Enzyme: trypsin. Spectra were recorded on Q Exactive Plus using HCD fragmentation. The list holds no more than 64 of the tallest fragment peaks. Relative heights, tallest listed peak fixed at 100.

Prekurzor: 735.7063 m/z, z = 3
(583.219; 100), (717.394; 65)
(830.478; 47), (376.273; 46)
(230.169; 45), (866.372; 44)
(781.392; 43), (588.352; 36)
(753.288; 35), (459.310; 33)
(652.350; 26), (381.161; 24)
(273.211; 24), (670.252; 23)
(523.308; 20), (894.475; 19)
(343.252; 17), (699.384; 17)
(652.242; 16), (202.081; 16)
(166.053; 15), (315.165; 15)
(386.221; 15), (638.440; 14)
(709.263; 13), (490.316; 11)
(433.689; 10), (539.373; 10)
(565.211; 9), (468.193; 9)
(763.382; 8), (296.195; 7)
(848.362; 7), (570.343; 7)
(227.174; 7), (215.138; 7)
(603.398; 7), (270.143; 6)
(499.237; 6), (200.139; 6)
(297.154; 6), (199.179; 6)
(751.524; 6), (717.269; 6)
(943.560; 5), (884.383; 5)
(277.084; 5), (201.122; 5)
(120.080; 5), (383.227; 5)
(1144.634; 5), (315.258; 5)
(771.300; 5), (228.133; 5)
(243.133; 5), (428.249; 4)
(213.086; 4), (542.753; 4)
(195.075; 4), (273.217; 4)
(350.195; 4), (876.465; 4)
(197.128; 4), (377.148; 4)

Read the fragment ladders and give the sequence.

The precursor at m/z 735.7063 with charge 3+ has a neutral mass of 2204.097 Da.

y ions, from the C-terminus, starting at water plus a proton (19.018):
y1 376.273: +357.255 = K(+229.16)
y2 523.308: +147.035 = M(+15.99)
y3 652.350: +129.042 = E
y4 781.392: +129.042 = E
y5 894.475: +113.083 = L/I
Gap from the last y ion to MH+: 1310.63 = a stretch of undetermined residues

Starting from a proton (1.007), the b series reads from the N-terminus:
b1 381.161: +380.154 = C(+47.98) with the terminal +229.16
b2 468.193: +87.032 = S
b3 583.219: +115.026 = D
b4 670.252: +87.033 = S
b5 771.300: +101.048 = T
b6 884.383: +113.083 = L/I

b 884.383 plus y 894.475 differs from the neutral mass plus two protons by 427.25 = a stretch of undetermined residues

That gives [+229.1629]-C[+47.9847]SDSTL<gap 427.25>LEEM[+15.9949]K[+229.1629]; these steps do not settle the rest. L is written for L/I.

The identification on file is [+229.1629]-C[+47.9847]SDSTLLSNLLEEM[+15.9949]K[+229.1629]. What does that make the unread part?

- LSNL: calculated 427.243, observed 427.25
Calculated mass 2204.096 Da; observed 2204.097 Da.

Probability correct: 90%
Assignments:
197.128: int. TL-H2O
199.179: int. LL-CO
200.139: int. NL-CO
201.122: int. LS
202.081: int. SN
215.138: int. TL
227.174: int. LL
228.133: int. NL
230.169: cleaved tag
243.133: int. LE
277.084: int. EM[+15.9949]
297.154: int. LSN-H2O
315.165: int. LSN
376.273: y(1)
381.161: b(1)
428.249: int. LLSN
459.310: y(2)-CH4SO
468.193: b(2)
523.308: y(2)
565.211: b(3)-H2O
583.219: b(3)
588.352: y(3)-CH4SO
652.242: b(4)-H2O
652.350: y(3)
670.252: b(4)
717.394: y(4)-CH4SO
753.288: b(5)-H2O
763.382: y(4)-H2O
771.300: b(5)
781.392: y(4)
830.478: y(5)-CH4SO
866.372: b(6)-H2O
876.465: y(5)-H2O
884.383: b(6)
894.475: y(5)
943.560: y(6)-CH4SO
1144.634: y(8)-CH4SO